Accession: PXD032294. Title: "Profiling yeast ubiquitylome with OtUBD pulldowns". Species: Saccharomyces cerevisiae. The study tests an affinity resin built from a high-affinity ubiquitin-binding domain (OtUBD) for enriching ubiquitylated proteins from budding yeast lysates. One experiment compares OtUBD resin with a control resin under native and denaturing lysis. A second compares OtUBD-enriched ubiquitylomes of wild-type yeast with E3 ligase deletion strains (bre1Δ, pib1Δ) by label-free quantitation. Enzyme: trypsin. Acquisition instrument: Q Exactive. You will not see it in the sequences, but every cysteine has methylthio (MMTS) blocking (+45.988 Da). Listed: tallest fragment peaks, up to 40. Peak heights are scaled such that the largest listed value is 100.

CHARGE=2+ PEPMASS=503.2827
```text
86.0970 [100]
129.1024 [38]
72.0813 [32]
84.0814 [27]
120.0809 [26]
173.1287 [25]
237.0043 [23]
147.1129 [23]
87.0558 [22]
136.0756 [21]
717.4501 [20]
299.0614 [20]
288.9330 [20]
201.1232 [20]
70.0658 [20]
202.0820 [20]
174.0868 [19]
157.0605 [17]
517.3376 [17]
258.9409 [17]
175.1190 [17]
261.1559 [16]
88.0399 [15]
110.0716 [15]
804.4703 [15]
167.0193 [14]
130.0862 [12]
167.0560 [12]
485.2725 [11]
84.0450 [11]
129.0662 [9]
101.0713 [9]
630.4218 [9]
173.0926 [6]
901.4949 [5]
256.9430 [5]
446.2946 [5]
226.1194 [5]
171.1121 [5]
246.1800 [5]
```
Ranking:
- NSSSLASLVK (prob. 0.99)
PTMs: none
Molecular formula: C42H76N12O16
Monoisotopic mass: 1004.5502 Da
Error: +0.6 ppm
Share of listed intensity explained: 56%
From protein: Arrestin-related trafficking adapter 5 (ART5, P53244)
Residues: 89-98
Protein's organism: Saccharomyces cerevisiae
Neutral mass: 1004.551 Da
Assigned peaks:
86.0970: imm(L/I)
129.1024: y1-H2O
72.0813: imm(V)
84.0814: imm(K-NH3)
173.1287: internal-SL-CO
147.1129: y1
87.0558: a1
717.4501: y7
201.1232: internal-SL
202.0820: b2
174.0868: a2
517.3376: y5
804.4703: y8
130.0862: y1-NH3
630.4218: y6
446.2946: y4
246.1800: y2